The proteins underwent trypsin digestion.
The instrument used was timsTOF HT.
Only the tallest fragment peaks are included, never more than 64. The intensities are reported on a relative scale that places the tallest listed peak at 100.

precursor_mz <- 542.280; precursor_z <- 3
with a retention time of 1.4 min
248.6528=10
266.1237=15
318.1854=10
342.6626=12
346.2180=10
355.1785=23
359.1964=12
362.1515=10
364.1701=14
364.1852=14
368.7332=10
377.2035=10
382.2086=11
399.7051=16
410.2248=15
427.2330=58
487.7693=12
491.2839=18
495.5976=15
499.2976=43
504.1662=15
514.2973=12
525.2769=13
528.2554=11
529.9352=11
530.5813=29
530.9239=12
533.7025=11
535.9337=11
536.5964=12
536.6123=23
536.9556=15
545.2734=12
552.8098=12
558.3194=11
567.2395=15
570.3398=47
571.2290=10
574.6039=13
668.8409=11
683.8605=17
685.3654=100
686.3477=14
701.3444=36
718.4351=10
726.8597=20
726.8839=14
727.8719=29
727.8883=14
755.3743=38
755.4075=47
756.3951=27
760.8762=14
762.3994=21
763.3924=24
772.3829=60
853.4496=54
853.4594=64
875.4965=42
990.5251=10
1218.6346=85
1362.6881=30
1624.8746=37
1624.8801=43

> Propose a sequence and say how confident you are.
- TEKVENAPADAPNIR - 99%

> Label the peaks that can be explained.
{"685.3654": "y(6)", "772.3829": "b(7)", "427.2330": "y(8)(2+)", "853.4496": "y(8)", "570.3398": "y(5)", "499.2976": "y(4)", "701.3444": "b(6)", "756.3951": "y(7)", "536.6123": "precursor-NH3(3+)", "762.3994": "y(14)(2+)", "359.1964": "b(3)", "342.6626": "b(6)-NH3(2+)", "528.2554": "b(10)(2+)"}
Further peaks fit a co-eluting peptide: NGSFDIDDRISLGSK [z=3] - y(5) 491.2839, y(8) 875.4965, y(9) 990.5251, y(11) 1218.6346